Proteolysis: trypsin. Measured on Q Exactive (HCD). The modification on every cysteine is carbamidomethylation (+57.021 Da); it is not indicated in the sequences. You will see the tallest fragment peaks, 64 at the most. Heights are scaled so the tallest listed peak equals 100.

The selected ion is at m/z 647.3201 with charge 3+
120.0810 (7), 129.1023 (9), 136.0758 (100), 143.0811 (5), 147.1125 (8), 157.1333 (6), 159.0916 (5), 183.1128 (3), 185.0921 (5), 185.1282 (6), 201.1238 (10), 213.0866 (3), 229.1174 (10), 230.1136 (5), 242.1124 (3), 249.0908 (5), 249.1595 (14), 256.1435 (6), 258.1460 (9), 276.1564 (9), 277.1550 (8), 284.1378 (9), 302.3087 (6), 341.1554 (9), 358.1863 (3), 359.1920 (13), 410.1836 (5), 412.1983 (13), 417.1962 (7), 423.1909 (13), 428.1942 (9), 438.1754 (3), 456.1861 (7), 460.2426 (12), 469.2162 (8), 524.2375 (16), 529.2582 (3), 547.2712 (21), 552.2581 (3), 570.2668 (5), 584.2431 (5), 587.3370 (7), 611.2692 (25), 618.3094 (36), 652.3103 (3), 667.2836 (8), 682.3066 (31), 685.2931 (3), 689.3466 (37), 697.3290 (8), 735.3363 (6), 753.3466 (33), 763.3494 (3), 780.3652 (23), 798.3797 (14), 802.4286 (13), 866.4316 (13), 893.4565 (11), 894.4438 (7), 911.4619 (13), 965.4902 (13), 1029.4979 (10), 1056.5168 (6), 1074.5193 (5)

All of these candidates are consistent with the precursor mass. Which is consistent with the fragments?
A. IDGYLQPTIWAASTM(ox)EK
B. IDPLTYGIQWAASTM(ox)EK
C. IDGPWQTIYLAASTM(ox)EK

Pick C, IDGPWQTIYLAASTM(ox)EK. Matched b and y ions per candidate: 8 for A, 8 for B and 14 for C.

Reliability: secure
Annotated peaks:
129.1023 y1-H2O
136.0758 immonium Y
143.0811 internal AA
147.1125 y1
157.1333 internal LA-CO
159.0916 immonium W
185.1282 internal LA
201.1238 a2
229.1174 b2
230.1136 internal QT
249.0908 internal TM(ox)
249.1595 internal IY-CO
256.1435 internal PW-CO
258.1460 a3
276.1564 y2
277.1550 internal IY
284.1378 internal PW
359.1920 y3-CH4SO
412.1983 internal PWQ
423.1909 y3
456.1861 internal DGPW
460.2426 y4-CH4SO
469.2162 internal GPWQ
524.2375 y4
547.2712 y5-CH4SO
611.2692 y5
618.3094 y6-CH4SO
682.3066 y6
689.3466 y7-CH4SO
697.3290 b6
735.3363 y7-H2O
753.3466 y7
780.3652 b7-H2O
798.3797 b7
802.4286 y8-CH4SO
866.4316 y8
893.4565 b8-H2O
894.4438 b8-NH3
911.4619 b8
965.4902 y9-CH4SO
1029.4979 y9
1056.5168 b9-H2O
1074.5193 b9